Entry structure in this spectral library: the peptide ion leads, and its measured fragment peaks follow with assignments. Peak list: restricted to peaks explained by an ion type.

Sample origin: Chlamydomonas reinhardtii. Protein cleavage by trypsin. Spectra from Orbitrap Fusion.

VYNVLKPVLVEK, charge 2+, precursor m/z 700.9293
129.102 <31> [y1-H2O] | 136.076 <58> [imm Y] | 235.144 <54> [a2] | 276.155 <38> [y2] | 377.182 <100> [b3] | 448.256 <40> [a4] | 476.250 <61> [b4] | 569.864 <54> [y10++]
684.429 <92> [y6] | 812.525 <40> [y7] | 925.608 <49> [y8] | 1138.720 <31> [y10]
Confidence: 0.99

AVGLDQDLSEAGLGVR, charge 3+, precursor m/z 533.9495
143.118 <61> [a2] | 158.092 <8> [y1-NH3] | 171.113 <19> [b2] | 173.128 <100> [int. LS-CO] | 175.119 <11> [y1] | 201.124 <8> [int. LS] | 217.082 <8> [int. SE] | 331.207 <43> [y3]
444.293 <9> [y4] | 501.313 <79> [y5] | 572.348 <61> [y6] | 699.329 <20> [b7] | 701.396 <31> [y7] | 770.412 <10> [y8-H2O] | 788.423 <46> [y8]
Confidence: 0.99